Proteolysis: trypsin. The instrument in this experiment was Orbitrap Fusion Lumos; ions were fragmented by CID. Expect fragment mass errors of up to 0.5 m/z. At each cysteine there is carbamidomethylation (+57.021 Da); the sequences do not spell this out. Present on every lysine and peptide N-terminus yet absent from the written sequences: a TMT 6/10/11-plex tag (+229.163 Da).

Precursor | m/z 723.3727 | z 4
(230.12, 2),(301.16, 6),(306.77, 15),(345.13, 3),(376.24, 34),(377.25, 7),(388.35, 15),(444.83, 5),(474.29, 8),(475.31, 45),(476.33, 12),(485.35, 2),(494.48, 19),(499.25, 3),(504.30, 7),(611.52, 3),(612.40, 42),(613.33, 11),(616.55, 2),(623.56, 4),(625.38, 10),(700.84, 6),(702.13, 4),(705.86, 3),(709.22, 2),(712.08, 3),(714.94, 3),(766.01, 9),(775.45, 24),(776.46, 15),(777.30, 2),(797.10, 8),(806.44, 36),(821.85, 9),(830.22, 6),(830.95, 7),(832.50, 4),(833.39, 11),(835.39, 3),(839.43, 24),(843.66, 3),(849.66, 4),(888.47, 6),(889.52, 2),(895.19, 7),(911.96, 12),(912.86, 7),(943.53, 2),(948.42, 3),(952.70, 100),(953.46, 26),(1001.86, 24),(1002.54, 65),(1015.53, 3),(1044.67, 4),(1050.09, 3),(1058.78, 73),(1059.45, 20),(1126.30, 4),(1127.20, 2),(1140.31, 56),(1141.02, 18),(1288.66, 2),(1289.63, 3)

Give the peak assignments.
y1 +K 376.24
y2 +V 475.31
y3 +H 612.40
y3++ 306.77
y4 +Y 775.45
y4++ 388.35
y5 +I 888.47
y5++ 444.83
y6++ +V 494.48
b1 +D 345.13
b2 +E 474.29
b9++ 625.38
b11++ +PA 709.22
b12++ +L 766.01
b14++ +EE 895.19
b15++ +D 952.70
b16++ +V 1001.86
b17++ +I 1058.78
b18++ +Y 1140.31
b20+++ +HV 839.43
y19+++ or b19+++ 806.44
y1 M+1 377.25
y2 M+1 476.33
y3 M+1 613.33
y4 M+1 776.46
y5 M+1 889.52

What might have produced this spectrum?
DEPCSSTSRPALEEDVIYHVK, probability 0.99